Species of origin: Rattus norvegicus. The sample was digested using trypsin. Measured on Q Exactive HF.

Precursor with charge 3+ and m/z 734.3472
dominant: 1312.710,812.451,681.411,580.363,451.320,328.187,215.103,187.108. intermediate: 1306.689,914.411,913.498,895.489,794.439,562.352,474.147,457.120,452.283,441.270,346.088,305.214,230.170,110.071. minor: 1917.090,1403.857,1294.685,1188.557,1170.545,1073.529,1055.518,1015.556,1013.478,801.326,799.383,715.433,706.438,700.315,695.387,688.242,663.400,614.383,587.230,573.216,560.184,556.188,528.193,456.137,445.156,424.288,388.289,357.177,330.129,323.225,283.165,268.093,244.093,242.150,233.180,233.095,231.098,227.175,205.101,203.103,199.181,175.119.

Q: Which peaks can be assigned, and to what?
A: y3 at 681.411; y1 at 451.320; b2 at 215.103; y2 at 580.363; a2 at 187.108; b3 at 328.187; y4 at 812.451; y2-H2O at 562.352; internal-DDD at 346.088; whole tag at 305.214; y4-H2O at 794.439; b8 at 914.411; y5 at 913.498; internal-QDDD at 474.147; b4 at 441.270; y5-H2O at 895.489; internal-LQ at 242.150; y7 at 1188.557; internal-DDDV at 445.156; internal-IL-CO at 199.181; y7-H2O at 1170.545; internal-TM-CO at 205.101; y3-H2O at 663.400; internal-TE-CO at 203.103; y6 at 1073.529; y6-H2O at 1055.518; internal-LQD at 357.177; internal-IL at 227.175; internal-DDV at 330.129; internal-QD at 244.093; internal-TE at 231.098; internal-TM at 233.095; b7 at 799.383; b9 at 1013.478

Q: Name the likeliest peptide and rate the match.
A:
#1 DVILQDDDVDC(cam)TMTEK(tmtpro) (almost certain, 99%)

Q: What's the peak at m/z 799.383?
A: mz=799.383; ion=b7; description=the first 7 residues (DVILQDD), charge 1+

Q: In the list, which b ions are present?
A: b2, b3, b4, b7, b8 and b9.

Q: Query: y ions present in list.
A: y1, y2, y3, y4, y5, y6 and y7.

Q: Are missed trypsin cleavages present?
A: Missed cleavages: none.